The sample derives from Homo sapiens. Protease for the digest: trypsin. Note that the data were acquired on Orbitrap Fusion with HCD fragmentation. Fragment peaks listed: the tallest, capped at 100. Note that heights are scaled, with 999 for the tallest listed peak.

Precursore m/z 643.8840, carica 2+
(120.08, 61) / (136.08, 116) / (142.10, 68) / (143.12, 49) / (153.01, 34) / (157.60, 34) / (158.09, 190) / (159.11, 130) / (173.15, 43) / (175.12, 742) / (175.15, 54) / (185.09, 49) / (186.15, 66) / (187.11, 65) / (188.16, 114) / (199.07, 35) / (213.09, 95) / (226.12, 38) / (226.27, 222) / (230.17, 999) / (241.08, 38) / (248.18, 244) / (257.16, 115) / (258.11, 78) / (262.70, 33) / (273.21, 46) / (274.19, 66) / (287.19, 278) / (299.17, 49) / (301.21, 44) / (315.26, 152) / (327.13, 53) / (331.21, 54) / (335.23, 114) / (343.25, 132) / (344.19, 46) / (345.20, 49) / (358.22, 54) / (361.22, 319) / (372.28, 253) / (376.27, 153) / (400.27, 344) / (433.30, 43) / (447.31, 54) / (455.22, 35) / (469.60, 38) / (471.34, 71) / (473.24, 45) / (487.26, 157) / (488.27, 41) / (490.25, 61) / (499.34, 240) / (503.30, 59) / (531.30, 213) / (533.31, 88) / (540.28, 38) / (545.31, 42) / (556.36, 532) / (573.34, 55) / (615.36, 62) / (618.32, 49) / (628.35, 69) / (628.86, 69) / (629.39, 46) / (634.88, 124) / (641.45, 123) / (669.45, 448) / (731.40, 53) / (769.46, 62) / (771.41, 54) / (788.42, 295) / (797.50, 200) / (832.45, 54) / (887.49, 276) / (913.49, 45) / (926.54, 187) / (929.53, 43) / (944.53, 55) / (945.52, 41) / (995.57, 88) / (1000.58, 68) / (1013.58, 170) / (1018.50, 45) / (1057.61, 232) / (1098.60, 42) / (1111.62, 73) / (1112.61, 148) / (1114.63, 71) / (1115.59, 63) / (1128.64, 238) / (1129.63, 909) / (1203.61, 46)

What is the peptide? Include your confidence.
1) [+229.1629]-GLVGLQESVR, probability 0.99

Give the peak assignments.
mz,ion
175.12,y1 +R
274.19,y2 +V
361.22,y3 +S
618.32,y5 +QE
731.40,y6 +L
788.42,y7 +G
887.49,y8 +V
1000.58,y9 +L
287.19,b1 +[+229.1629]-G
400.27,b2 +L
499.34,b3 +V
556.36,b4 +G
669.45,b5 +L
797.50,b6 +Q
926.54,b7 +E
1013.58,b8 +S
158.09,y1-NH3
257.16,y2-NH3
344.19,y3-NH3
995.57,b8-H2O
372.28,a2
471.34,a3
641.45,a5
634.88,parent-H2O++
159.11,int SV-CO
187.11,int SV
258.11,int QE
299.17,int GLQ
230.17,intact tag

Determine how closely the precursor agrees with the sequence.
Calculation gives m/z 643.8851, hence an error of -1.7 ppm.